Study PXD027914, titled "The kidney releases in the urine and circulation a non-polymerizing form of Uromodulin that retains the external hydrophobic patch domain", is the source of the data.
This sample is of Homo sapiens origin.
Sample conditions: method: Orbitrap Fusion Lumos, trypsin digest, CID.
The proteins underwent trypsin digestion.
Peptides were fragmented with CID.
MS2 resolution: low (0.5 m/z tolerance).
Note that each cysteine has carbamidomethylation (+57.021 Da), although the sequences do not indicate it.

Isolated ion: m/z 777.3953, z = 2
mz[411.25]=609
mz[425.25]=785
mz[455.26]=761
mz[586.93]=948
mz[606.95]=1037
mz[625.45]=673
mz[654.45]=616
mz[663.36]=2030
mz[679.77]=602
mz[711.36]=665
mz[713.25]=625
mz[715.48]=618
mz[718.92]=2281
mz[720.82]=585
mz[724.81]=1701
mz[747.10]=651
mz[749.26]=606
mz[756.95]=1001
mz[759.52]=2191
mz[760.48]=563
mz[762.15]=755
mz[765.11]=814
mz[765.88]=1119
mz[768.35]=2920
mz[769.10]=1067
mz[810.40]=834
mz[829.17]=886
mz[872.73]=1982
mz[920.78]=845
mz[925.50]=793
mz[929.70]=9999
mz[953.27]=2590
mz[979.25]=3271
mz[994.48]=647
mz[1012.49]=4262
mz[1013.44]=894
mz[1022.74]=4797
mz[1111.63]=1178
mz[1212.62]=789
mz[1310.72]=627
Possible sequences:
- IN[Deamidated]ITVSDVNDHTPK | 98%
Chemical formula: C66H108N18O25; Calculated mass: 1552.7733 Da; Intensity explained: 31%; Bond coverage: 9 of 13; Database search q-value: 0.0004; From protein: Protocadherin Fat 4 (FAT4, Q6V0I7); Residues: 1827-1840; Species: Homo sapiens; Measured neutral mass: 1552.776 Da; Order taken from the database: N9-T12, P13-K14
Ions assigned:
- 425.25: b4-H2O
- 606.95: y11^2
- 654.45: y12-H2O^2
- 663.36: y12^2
- 711.36: y6
- 720.82: y13^2
- 768.35: p-H2O^2
- 810.40: y7
- 925.50: y8
- 994.48: y9-H2O
- 1012.49: y9
- 1013.44: y9 13C
- 1111.63: y10
- 1212.62: y11
- 1310.72: b12